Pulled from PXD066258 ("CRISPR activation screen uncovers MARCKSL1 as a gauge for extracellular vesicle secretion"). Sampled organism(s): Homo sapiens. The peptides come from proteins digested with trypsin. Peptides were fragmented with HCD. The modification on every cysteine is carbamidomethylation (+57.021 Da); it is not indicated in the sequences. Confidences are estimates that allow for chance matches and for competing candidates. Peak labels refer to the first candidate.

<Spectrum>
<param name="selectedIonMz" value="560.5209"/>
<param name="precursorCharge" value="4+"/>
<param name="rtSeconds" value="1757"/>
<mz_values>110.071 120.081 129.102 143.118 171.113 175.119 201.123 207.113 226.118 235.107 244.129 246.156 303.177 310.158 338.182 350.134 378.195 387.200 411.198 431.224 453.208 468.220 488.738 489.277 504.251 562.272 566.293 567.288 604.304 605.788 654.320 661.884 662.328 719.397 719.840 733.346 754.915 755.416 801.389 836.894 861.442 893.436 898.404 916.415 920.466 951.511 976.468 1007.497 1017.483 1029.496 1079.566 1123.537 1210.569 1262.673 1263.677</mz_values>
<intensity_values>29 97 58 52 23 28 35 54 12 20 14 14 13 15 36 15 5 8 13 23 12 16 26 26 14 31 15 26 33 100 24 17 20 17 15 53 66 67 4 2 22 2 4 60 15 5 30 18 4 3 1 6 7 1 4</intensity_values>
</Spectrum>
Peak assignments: y1 175.12, y2 303.18, y4 489.28, y5 604.30, y6 733.35, y7 861.44, y7²⁺ 431.22, y8 976.47, y8²⁺ 488.74, y9 1123.54, y9²⁺ 562.27, y10 1210.57, y10²⁺ 605.79, y11²⁺ 662.33, y12²⁺ 719.84, y14²⁺ 836.89, b4 411.20, b5 468.22, b6 567.29, b7 654.32, b8 801.39, b9 916.42, b10 1029.50, b9-H2O 898.40, int IS 201.12, int SF-CO 207.11, int SF 235.11, int DK 244.13, int SFD 350.13, imm H 110.07, imm F 120.08
Proposed peptide: SSVHGVSFDISFDKEDSVQR [0.99]
Calculated mass: 2238.0553 Da
Explained intensity: 64%
Bond coverage: 15 of 19
Taxon: Homo sapiens
Neutral mass: 2238.054 Da
Stretches of unproven order: S1-H4, S17-V18